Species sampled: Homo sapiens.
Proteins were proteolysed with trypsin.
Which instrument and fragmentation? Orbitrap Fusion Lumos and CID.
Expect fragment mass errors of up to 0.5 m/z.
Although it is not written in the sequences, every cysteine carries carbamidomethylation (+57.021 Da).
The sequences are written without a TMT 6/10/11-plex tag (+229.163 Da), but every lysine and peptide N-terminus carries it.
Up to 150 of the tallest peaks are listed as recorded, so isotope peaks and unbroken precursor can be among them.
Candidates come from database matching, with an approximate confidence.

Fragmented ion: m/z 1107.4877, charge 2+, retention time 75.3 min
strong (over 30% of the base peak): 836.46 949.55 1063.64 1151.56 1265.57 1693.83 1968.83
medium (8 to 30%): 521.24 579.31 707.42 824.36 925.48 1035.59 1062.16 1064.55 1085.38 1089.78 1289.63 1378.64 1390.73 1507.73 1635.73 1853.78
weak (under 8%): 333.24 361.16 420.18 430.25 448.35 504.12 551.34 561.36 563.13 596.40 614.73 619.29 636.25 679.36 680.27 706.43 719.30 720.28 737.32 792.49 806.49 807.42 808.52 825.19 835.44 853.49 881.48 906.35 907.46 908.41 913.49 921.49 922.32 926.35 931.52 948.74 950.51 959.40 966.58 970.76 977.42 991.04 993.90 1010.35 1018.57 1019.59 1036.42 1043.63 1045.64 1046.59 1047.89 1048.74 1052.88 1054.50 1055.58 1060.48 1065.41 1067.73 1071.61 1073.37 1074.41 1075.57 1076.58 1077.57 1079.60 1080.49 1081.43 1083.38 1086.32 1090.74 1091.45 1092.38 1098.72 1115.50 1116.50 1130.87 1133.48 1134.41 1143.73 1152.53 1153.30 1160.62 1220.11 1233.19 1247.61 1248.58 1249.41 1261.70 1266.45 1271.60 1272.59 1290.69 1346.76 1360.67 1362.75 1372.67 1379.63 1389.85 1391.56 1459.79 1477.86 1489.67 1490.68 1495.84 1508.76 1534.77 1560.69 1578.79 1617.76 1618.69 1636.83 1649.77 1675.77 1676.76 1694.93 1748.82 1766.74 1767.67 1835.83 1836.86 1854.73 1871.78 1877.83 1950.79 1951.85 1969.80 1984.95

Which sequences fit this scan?
MSMQELNPETSTDCDAR
Assignment confidence: near certain

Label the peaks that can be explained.
333.24 a1 | 448.35 b2 | 521.24 y4 | 551.34 a3 | 561.36 b3-H2O | 579.31 b3 | 636.25 y5 | 679.36 a4 | 707.42 b4 | 737.32 y6 | 807.42 y7-NH3 | 808.52 a5 | 824.36 y7 | 825.19 y7 isotope | 836.46 b5 | 921.49 a6 | 925.48 y8 | 926.35 y8 isotope | 949.55 b6 | 950.51 b6 isotope | 1035.59 a7 | 1045.64 b7-H2O | 1046.59 b7-NH3 | 1054.50 y9 | 1055.58 y9 isotope | 1063.64 b7 | 1064.55 b7 isotope | 1098.72 precursor-H2O++ | 1133.48 y10-H2O | 1151.56 y10 | 1152.53 y10 isotope | 1160.62 b8 | 1247.61 y11-H2O | 1248.58 y11-NH3 | 1249.41 y11-NH3 isotope | 1265.57 y11 | 1266.45 y11 isotope | 1272.59 b9-NH3 | 1289.63 b9 | 1290.69 b9 isotope | 1372.67 b10-H2O | 1378.64 y12 | 1379.63 y12 isotope | 1390.73 b10 | 1391.56 b10 isotope | 1459.79 b11-H2O | 1477.86 b11 | 1489.67 y13-H2O | 1507.73 y13 | 1508.76 y13 isotope | 1560.69 b12-H2O | 1617.76 y14-H2O | 1618.69 y14-NH3 | 1635.73 y14 | 1636.83 y14 isotope | 1675.77 b13-H2O | 1693.83 b13 | 1694.93 b13 isotope | 1766.74 y15 | 1767.67 y15 isotope | 1853.78 y16 | 1854.73 y16 isotope | 1950.79 b15-H2O | 1968.83 b15 | 1969.80 b15 isotope

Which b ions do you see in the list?
b2, b3, b4, b5, b6, b7, b8, b9, b10, b11, b13 and b15.